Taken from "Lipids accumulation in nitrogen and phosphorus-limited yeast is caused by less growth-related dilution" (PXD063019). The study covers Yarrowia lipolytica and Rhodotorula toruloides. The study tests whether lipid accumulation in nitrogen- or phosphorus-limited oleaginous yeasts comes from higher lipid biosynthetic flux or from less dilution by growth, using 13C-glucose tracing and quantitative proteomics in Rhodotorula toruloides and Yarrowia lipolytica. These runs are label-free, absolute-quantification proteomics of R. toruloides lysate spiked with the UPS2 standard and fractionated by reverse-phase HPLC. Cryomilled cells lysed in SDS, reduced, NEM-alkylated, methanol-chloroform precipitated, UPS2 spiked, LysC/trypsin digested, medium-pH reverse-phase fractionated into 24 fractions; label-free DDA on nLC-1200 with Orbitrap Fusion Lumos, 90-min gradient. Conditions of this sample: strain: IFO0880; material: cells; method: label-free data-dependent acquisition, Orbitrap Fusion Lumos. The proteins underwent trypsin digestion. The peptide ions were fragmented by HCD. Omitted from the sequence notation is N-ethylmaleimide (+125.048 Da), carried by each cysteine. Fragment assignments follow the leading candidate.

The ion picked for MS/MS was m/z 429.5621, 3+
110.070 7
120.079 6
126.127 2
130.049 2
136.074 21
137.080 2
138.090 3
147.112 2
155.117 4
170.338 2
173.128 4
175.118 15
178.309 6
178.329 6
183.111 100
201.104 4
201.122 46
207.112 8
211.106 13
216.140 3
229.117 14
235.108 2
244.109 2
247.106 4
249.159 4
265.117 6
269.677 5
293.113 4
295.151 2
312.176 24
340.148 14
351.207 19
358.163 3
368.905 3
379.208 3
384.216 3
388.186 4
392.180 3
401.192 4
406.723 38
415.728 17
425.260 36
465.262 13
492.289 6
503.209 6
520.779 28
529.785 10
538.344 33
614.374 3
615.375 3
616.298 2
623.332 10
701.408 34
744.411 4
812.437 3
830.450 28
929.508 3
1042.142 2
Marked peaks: 201.122: a2 | 406.723: y6-H2O²⁺ | 425.260: y3 | 701.408: y5 | 538.344: y4 | 520.779: y8-H2O²⁺ | 830.450: y6 | 312.176: y2 | 136.074: imm. Y | 351.207: y5²⁺ | 415.728: y6²⁺ | 175.118: y1 | 229.117: b2 | 340.148: b3-H2O | 211.106: b2-H2O | 465.262: y7²⁺ | 529.785: y8²⁺ | 110.070: imm. H | 265.117: int EY-CO | 269.677: y4²⁺ | 293.113: int EY | 358.163: b3 | 392.180: int VEY | 929.508: y7 | 812.437: y6-H2O | 295.151: y2-NH3 | 137.080: imm. Y 13C
Peptide candidates:
#1 EVEVEYLLHR (confidence 99%)
Modifications: none; Theoretical neutral mass: 1285.6667 Da; Matched intensity: 67%; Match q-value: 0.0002